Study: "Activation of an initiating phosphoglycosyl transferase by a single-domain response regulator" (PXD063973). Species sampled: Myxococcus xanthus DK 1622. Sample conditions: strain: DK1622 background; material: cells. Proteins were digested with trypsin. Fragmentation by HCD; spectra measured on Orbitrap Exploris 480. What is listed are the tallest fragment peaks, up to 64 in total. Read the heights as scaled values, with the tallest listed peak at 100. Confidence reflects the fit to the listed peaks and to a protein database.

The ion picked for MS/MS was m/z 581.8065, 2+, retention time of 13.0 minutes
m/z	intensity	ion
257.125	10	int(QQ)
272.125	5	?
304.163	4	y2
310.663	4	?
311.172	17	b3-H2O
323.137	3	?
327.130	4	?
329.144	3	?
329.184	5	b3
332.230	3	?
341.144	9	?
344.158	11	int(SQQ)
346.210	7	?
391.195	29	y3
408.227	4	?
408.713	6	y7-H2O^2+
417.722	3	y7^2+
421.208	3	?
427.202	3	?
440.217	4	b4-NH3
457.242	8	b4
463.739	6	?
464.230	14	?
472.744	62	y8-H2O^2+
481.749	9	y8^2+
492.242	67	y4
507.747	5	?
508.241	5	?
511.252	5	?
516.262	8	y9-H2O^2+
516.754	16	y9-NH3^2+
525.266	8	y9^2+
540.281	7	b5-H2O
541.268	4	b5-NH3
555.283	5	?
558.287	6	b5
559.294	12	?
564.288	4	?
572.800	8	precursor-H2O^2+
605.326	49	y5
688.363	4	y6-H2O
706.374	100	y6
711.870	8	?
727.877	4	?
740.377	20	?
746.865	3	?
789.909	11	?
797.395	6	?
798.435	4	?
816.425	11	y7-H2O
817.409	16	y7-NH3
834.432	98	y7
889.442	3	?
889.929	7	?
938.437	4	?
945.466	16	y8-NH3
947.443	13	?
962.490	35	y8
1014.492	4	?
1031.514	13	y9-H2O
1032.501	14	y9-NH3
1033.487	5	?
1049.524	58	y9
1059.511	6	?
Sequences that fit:
1. ISQQTLTSER [99%]
PTMs: none
Calculated monoisotopic mass: 1161.5990 Da
Mass error: -0.4 ppm
Matched intensity: 78%
Protein's organism: Myxococcus xanthus